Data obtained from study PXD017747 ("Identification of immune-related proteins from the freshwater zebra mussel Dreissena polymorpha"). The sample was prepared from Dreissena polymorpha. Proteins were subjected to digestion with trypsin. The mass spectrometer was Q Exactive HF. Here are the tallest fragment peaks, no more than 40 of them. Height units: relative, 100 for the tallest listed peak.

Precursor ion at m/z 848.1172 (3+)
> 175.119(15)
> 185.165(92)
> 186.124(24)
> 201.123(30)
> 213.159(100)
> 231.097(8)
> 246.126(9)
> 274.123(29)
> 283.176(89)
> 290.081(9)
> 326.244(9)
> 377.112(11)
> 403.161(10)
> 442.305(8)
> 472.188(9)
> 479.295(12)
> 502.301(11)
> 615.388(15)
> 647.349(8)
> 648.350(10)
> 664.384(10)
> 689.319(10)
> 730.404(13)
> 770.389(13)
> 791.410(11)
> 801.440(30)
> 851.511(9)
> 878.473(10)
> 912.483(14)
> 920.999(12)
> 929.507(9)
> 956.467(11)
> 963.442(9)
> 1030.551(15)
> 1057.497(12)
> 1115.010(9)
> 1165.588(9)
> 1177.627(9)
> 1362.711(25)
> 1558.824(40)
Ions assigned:
mz,ion
502.301,y4+
615.388,y5+ +L
730.404,y6+ +D
801.440,y7+ +A
929.507,y8+ +Q
1030.551,y9+ +T
1177.627,y10+ +F
1362.711,y12+ +GQ
1558.824,y14+ +PV
920.999,y17++ +PGK
1165.588,y21++
213.159,b2+ +IV
326.244,b3+ +L
912.483,y8-NH3+
185.165,a2+
186.124,internal GK
246.126,internal LC(cam)-CO
274.123,internal LC(cam)
283.176,internal PGK
290.081,internal C(cam)E
377.112,internal C(cam)ES
479.295,internal PGKPV
Leading candidate: IVLC(cam)ESPGKPVGQFTQADLNQIK (confident, 99%)
Theoretical neutral mass: 2541.3261 Da; Precursor mass error: +1.4 ppm; Backbone bonds with an ion: 12 of 22; Protein's organism: Dreissena polymorpha; Observed mass: 2541.330 Da; Stretches of unproven order: I1-V2, C4-S6, P7-K9, P10-V11, G12-Q13, N20-K23